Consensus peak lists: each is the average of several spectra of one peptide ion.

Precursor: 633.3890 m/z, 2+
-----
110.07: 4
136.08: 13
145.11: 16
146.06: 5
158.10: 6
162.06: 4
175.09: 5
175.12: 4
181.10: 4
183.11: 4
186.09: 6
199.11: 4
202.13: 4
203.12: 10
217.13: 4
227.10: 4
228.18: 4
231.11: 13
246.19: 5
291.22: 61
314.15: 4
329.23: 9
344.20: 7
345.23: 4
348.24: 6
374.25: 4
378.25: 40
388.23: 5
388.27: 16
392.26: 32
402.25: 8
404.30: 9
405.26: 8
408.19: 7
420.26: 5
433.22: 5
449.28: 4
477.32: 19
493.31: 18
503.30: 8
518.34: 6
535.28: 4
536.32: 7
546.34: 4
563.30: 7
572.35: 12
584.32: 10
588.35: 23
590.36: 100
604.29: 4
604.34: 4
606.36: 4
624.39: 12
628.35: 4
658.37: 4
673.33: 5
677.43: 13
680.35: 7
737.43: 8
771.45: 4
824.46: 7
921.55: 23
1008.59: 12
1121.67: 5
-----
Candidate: (itraq4)-LSPFSLVSK(itraq4)
Probability correct: 99%
PTMs: an iTRAQ 4-plex tag on the N-terminus and an iTRAQ 4-plex tag on K9
Chemical formula: C54[13C]6H100N12[15N]2O15
Calculated monoisotopic mass: 1264.7635 Da
Labelled peaks:
-----
110.07: 4 none
136.08: 13 none
145.11: 16 cleaved tag
146.06: 5 none
158.10: 6 none
162.06: 4 none
175.09: 5 none
175.12: 4 none
181.10: 4 none
183.11: 4 none
186.09: 6 none
199.11: 4 none
202.13: 4 none
203.12: 10 none
217.13: 4 none
227.10: 4 none
228.18: 4 none
231.11: 13 none
246.19: 5 none
291.22: 61 y1
314.15: 4 none
329.23: 9 none
344.20: 7 none
345.23: 4 b2
348.24: 6 none
374.25: 4 none
378.25: 40 y2
388.23: 5 none
388.27: 16 none
392.26: 32 none
402.25: 8 none
404.30: 9 none
405.26: 8 none
408.19: 7 none
420.26: 5 none
433.22: 5 none
449.28: 4 none
477.32: 19 y3
493.31: 18 none
503.30: 8 none
518.34: 6 none
535.28: 4 none
536.32: 7 none
546.34: 4 none
563.30: 7 none
572.35: 12 none
584.32: 10 none
588.35: 23 none
590.36: 100 none
604.29: 4 none
604.34: 4 none
606.36: 4 none
624.39: 12 parent-18(2+)
628.35: 4 none
658.37: 4 b5-18
673.33: 5 none
677.43: 13 y5
680.35: 7 none
737.43: 8 none
771.45: 4 b6-18
824.46: 7 none
921.55: 23 y7
1008.59: 12 y8
1121.67: 5 none
-----

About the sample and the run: This sample is of Plasmodium falciparum origin. Ions fragmented via HCD.